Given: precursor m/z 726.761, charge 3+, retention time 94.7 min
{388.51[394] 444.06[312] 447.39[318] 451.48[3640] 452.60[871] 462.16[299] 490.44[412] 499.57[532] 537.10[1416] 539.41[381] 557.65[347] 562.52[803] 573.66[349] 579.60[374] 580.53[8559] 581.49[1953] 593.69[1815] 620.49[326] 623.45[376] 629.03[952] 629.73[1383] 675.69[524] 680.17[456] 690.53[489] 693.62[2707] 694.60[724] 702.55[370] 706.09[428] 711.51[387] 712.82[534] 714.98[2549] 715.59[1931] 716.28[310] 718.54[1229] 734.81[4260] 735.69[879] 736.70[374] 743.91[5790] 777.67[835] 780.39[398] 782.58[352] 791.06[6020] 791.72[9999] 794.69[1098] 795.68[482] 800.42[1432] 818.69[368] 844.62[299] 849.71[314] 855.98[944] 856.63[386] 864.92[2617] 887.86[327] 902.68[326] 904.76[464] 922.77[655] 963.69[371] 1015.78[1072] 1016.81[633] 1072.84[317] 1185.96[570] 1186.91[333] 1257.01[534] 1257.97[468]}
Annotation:
y1: 451.48
y2: 580.53
y3: 693.62
y4: 794.69
y5: 922.77
b4: 718.54
b6: 902.68
b7: 1015.78
b8: 1072.84
b8^2+: 537.10
b9: 1185.96
b9^2+: 593.69
b10: 1257.01
b10^2+: 629.03
b12^2+: 743.91
b13^2+: 800.42
b14^2+: 864.92
y4-17: 777.67
y5-18: 904.76
b12-18^2+: 734.81
b13-18^2+: 791.06
a2: 447.39
a4: 690.53
a3 or y2-18: 562.52
y1 isotope: 452.60
y2 isotope: 581.49
y3 isotope: 694.60
y4 isotope: 795.68
b7 isotope: 1016.81
b9 isotope: 1186.91
b10 isotope: 1257.97
Best match: (+304.21)-LGDQPSIGLAQTLEK(+304.21)
Match probability: 0.99
PTMs: a TMTpro tag on the N-terminus and a TMTpro tag on K15 | Elemental formula: C84[13C]14H166N20[15N]4O30 | Cleavages seen: 10 of 14 | Protein match: 5-taurinomethyluridine-[tRNA] synthase subunit MTO1, mitochondrial (MTO1, Q9Y2Z2) | Organism: Homo sapiens | Precursor neutral mass: 2177.261 Da | Order not shown by the fragments: L1-Q4, P5-S6

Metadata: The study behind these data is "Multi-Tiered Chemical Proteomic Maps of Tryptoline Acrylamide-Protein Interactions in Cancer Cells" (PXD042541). The sample derives from Homo sapiens. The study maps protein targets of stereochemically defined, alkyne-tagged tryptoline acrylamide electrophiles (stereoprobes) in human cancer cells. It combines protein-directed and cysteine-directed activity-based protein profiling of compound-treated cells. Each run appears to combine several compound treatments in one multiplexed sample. Sample details: strain: Ramos; material: cells. Digestion enzyme: trypsin. Fragmentation method: CID. MS2 resolution: low (0.5 m/z tolerance).